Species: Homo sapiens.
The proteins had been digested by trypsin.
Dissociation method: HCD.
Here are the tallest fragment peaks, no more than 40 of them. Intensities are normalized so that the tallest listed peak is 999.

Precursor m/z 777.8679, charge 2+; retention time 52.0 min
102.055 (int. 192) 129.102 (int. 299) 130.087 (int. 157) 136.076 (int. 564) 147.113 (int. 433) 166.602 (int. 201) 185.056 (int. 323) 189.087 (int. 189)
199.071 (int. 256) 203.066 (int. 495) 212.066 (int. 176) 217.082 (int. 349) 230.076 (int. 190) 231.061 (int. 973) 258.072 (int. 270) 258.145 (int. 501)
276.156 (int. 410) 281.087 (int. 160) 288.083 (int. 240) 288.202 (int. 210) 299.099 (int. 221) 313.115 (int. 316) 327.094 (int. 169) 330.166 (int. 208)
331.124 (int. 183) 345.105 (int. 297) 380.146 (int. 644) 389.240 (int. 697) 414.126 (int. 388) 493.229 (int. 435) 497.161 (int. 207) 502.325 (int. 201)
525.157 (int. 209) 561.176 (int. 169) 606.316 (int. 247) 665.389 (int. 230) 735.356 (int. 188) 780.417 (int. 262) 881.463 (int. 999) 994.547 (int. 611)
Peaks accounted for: y(1) (147.113); y(2) (276.156); y(3) (389.240); y(4) (502.325); y(5) (665.389); y(6) (780.417); y(7) (881.463); y(8) (994.547); b(2) (231.061); b(3) (288.083); b(4) (345.105); b(6) (561.176); y(1)-H2O (129.102); y(1)-NH3 (130.087); y(2)-H2O (258.145); b(4)-H2O (327.094); b(5)-H2O (414.126); a(2) (203.066); int SE-CO (189.087); int SE-H2O (199.071); int SE (217.082); int DGG (230.076); int SEI (330.166); int GGSE (331.124); int TN[Deamidated]Y (380.146); int ITN[Deamidated]Y (493.229); E immonium (102.055); Y immonium (136.076)
Suggested sequence: DDGGSEITN[Deamidated]YILEK
Probability correct: 99%
Mods: deamidation on N9
Monoisotopic mass: 1553.7097 Da
Precursor error: +7.4 ppm
Matched intensity: 80%
Bond coverage: 11 of 13
Source protein: Titin (TTN, Q8WZ42)
Neutral mass: 1553.721 Da
Order not fixed by the main ion series: S5-E6